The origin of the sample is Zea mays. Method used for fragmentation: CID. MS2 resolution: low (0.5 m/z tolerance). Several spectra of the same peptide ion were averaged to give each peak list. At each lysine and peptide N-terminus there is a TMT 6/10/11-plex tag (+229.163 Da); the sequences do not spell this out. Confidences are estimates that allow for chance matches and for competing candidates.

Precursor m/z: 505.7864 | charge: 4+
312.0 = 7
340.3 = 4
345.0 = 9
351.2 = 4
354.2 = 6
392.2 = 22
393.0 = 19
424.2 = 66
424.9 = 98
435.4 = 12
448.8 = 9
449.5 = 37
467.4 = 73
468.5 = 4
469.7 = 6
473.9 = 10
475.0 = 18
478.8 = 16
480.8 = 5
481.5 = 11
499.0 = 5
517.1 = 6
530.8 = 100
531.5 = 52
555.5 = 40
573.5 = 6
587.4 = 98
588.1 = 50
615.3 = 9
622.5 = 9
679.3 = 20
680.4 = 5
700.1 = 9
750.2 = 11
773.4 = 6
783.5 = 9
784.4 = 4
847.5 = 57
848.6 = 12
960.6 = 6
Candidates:
1. KGGM[+15.9949]IVLPAGM[+15.9949]YHR (prob. 0.99)
PTMs: oxidation on M4 and oxidation on M11 | Chemical formula: C84[13C]8H152N22[15N]2O22S2 | Order taken from the database: M4-V6, Y12-R14
What each peak is:
340.3,y5(2+)
351.2,b3(2+)
424.2,y7(2+)
475.0,y3
478.8,y13(3+)
480.8,y8(2+)
587.4,b1 or b7(2+)
622.5,y4
679.3,y5
680.4,y5 iso1
700.1,b10(2+)
750.2,y6
773.4,b11(2+)
847.5,y7
960.6,y8